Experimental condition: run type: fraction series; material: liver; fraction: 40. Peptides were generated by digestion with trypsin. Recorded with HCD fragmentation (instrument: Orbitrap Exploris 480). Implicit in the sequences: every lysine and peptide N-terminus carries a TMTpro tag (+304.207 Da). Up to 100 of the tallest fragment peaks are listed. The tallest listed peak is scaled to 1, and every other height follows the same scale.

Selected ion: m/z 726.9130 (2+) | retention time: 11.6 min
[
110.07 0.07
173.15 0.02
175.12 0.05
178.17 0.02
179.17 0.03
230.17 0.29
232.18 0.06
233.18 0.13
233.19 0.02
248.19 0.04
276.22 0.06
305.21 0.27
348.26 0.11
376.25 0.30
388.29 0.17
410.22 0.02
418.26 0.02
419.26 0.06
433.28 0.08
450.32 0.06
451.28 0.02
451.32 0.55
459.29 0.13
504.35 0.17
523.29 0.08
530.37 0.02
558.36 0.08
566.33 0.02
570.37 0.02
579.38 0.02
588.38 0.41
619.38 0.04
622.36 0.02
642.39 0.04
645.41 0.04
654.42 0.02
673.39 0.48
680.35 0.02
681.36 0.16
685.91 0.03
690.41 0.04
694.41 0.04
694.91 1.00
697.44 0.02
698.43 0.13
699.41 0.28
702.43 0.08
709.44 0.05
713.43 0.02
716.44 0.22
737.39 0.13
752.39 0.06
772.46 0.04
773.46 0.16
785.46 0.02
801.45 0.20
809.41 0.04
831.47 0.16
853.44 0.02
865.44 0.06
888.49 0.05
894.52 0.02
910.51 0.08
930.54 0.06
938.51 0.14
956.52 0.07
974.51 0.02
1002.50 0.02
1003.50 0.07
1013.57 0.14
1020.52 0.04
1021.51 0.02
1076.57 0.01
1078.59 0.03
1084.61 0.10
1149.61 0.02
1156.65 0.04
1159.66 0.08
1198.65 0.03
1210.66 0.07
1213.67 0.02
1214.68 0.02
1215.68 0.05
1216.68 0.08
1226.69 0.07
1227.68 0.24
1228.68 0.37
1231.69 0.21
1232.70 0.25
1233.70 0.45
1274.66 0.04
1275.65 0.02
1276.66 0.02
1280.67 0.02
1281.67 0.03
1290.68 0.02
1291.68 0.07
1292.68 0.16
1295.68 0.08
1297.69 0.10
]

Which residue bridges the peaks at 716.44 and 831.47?
The step is 115.03; aspartate (D) has residue mass 115.03 and matches it.

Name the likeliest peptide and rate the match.
AM[Oxidation]VDQHK
Assignment confidence: 0.99

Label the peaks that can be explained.
y1 at 451.32; y2 at 588.38; y3 at 716.44; y4 at 831.47; y5 at 930.54; b1 at 376.25; b2 at 523.29; b3 at 622.36; b4 at 737.39; b5 at 865.44; b6 at 1002.50; y2-H2O at 570.37; y3-H2O at 698.43; y3-NH3 at 699.41; y6-CH4SO at 1013.57; b2-CH4SO at 459.29; b3-CH4SO at 558.36; b4-CH4SO at 673.39; b5-CH4SO at 801.45; b6-CH4SO at 938.51; a1 at 348.26; a6 at 974.51; parent-CH4SO++ at 694.91; imm. H at 110.07; cleaved tag at 305.21

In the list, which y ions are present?
y1, y2, y3, y4 and y5.